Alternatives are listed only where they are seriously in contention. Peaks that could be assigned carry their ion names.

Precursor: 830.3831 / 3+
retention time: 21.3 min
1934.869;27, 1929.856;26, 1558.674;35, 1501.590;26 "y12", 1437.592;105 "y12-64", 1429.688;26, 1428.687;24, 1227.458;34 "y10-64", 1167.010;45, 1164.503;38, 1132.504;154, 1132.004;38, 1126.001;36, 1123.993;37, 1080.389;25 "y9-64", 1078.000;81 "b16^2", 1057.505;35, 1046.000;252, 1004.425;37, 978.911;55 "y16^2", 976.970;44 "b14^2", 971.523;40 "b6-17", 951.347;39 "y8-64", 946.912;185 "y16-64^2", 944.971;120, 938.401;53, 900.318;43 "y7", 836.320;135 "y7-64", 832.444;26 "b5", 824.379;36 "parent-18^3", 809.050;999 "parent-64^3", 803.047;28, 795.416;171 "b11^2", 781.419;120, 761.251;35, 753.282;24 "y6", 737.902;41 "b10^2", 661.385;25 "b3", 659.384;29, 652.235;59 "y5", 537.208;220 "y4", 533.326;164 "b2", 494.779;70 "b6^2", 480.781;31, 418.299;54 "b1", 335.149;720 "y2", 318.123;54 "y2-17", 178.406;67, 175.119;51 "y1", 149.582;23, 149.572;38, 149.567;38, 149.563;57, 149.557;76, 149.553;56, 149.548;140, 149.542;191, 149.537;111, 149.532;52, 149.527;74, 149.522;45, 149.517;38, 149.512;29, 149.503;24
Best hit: (tmtpro)-IDQGNRPLFEDM(ox)TDSDC(cam)R
Reliability: 0.99
Next best: n/a
Formula: C95[13C]7H162N28[15N]2O38S2
Precursor error: -0.3 ppm
Protein match: Interleukin-18 (IL18, Q14116)
Observed mass: 2488.127 Da
Specificity: one end was not made by the enzyme
Stretches of unproven order: G4-N5, P7-E10, S15-D16

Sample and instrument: In terms of species, the sample is from Homo sapiens. Conditions of this sample: strain: HCT116; material: cell lysate; extract: soluble fraction after 48-58 °C heat gradient; multiplexed treatments: water control, O-acetyl-ADP-ribose, ADP-ribose, nicotinamide, NAD, AMP (1 mM each). Protease for the digest: trypsin. Fragmentation by HCD; spectra measured on Orbitrap Fusion Lumos.